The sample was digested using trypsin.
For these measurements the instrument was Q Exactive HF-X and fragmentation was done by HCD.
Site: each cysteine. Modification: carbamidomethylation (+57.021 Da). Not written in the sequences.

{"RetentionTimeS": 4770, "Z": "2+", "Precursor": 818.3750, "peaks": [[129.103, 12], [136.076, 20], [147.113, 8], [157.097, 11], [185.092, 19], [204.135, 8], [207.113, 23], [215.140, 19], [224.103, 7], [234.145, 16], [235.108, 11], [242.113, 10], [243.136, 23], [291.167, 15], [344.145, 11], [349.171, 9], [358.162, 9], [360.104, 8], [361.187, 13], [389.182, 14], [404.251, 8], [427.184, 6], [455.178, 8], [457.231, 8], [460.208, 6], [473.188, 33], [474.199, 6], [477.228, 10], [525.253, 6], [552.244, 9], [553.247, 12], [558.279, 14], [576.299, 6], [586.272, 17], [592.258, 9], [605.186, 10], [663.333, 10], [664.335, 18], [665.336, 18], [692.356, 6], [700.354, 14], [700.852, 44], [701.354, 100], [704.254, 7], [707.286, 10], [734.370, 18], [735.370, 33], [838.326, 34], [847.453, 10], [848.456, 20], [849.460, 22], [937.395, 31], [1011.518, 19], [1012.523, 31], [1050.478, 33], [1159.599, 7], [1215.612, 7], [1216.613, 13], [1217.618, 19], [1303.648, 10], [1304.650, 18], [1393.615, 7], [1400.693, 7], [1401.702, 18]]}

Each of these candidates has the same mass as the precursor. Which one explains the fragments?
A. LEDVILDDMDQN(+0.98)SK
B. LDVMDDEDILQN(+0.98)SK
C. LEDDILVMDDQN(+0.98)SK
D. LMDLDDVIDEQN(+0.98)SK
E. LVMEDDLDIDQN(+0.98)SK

Answer: C

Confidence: 0.99
Matched peaks: 147.113 y1+, 234.145 y2+, 349.171 y3+, 477.228 y4+, 592.258 y5+, 707.286 y6+, 838.326 y7+, 937.395 y8+, 1050.478 y9+, 1393.615 y12+, 243.136 b2+, 358.162 b3+, 473.188 b4+, 586.272 b5+, 129.103 y1-H2O+, 460.208 y4-NH3+, 455.178 b4-H2O+, 215.140 a2+, 558.279 a5+, 344.145 internal DDI, 360.104 internal EDD, 457.231 internal DDIL